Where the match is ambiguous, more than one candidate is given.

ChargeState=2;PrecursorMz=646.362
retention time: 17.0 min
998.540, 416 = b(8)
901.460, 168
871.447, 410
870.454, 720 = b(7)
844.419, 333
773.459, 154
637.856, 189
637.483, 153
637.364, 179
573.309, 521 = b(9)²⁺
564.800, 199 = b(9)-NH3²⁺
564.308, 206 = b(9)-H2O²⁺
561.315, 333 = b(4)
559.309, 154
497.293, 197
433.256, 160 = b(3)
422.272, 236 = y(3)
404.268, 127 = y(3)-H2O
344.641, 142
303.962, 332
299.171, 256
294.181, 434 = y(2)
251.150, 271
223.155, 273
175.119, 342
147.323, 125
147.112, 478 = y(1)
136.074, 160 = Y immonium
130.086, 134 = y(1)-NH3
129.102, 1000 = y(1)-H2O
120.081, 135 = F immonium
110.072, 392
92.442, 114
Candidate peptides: {"IYRQPPDKFK": "99%"}
Modified residues: none | Molecular formula: C61H94N16O15 | Explained intensity: 56% | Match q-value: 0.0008 | Protein match: Nebulin (Neb, A0A571BF58) | Protein positions: 2927-2936

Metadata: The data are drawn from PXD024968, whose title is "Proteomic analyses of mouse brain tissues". The sample comes from Mus musculus. Digest: trypsin. Fragmentation: HCD; instrument: Q Exactive HF.